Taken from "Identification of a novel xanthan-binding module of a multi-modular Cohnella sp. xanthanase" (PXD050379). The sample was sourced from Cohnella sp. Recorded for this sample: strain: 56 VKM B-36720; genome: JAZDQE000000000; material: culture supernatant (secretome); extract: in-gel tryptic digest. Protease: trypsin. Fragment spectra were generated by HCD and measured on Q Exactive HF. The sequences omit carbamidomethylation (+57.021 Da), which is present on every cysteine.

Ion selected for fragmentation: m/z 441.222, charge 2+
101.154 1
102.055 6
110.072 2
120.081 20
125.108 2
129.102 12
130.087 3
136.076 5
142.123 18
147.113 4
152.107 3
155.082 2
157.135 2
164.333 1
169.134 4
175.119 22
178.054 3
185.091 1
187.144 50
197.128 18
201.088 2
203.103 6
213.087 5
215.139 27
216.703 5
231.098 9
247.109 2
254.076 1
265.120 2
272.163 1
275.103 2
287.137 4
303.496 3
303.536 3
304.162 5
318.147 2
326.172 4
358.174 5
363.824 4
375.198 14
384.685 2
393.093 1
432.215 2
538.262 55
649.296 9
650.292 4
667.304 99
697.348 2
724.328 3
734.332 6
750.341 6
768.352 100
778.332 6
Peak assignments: y1 +R (175.119), y2 +E (304.162), y3 +A (375.198), y4 +Y (538.262), y5 +E (667.304), y6 +T (768.352), b2 +IT (215.139), y2-NH3 (287.137), y3-NH3 (358.174), y5-H2O (649.296), y6-H2O (750.341), b2-H2O (197.128), b3-H2O (326.172), a2 (187.144), precursor-H2O 2+ (432.215), int(AE) (201.088), int(TE-CO) (203.103), int(TE-H2O) (213.087), int(TE) (231.098), Imm-E (102.055), Imm-Y (136.076)
Candidates, best first:
1) ITEYAER, 99%
Mods: none
Elemental formula: C38H60N10O14
Calculated mass: 880.4290 Da
Matched intensity: 78%
Backbone bonds with an ion: 6 of 6
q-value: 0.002
Residues the ladder does not order: none